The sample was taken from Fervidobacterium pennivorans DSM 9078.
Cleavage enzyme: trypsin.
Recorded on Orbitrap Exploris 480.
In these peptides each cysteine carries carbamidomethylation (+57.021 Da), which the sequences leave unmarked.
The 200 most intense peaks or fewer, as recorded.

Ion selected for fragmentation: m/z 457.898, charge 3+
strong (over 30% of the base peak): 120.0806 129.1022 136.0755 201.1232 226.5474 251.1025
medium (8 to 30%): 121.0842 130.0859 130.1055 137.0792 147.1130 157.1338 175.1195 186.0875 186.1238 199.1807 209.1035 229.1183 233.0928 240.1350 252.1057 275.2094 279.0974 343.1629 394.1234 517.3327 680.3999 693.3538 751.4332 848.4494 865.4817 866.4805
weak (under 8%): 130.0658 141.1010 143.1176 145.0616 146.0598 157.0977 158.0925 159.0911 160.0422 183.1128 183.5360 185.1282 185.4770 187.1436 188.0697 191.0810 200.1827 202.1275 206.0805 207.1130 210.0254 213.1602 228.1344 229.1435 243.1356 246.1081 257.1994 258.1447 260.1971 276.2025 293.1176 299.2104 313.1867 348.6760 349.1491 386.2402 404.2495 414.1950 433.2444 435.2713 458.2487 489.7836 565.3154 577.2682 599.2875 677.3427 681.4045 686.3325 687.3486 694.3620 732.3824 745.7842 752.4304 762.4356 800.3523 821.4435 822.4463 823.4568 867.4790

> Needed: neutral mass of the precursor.
With 1.00728 as the proton mass, (m/z − 1.00728) × 3 = 1370.672 Da.

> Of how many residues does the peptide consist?
Residues: 11.

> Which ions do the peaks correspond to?
y1 +K (147.1130), y2 +K (275.2094), y3 +E (404.2495), y4 +I (517.3327), y5 +Y (680.3999), y6 +A (751.4332), y7 +N (865.4817), y7++ (433.2444), y8++ +I (489.7836), b2 +DY (279.0974), b3 +D (394.1234), y1-H2O (129.1022), y1-NH3 (130.0859), y2-H2O (257.1994), y3-H2O (386.2402), y7-NH3 (848.4494), a2 (251.1025), int(DIN) (343.1629), int(NAY) (349.1491), int(DINA) (414.1950), imm. Y (136.0755), y1-H2O isotope (130.1055), imm. Y isotope (137.0792), a2 isotope (252.1057), y5 isotope (681.4045), y6 isotope (752.4304), y7 isotope (866.4805), y7 2nd isotope (867.4790)

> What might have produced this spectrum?
DYDINAYIEKK (confidence 99%)

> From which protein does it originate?
Domain HDIG-containing protein (Ferpe_1379, H9UD61), residues 104 to 114.

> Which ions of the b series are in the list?
b2 and b3.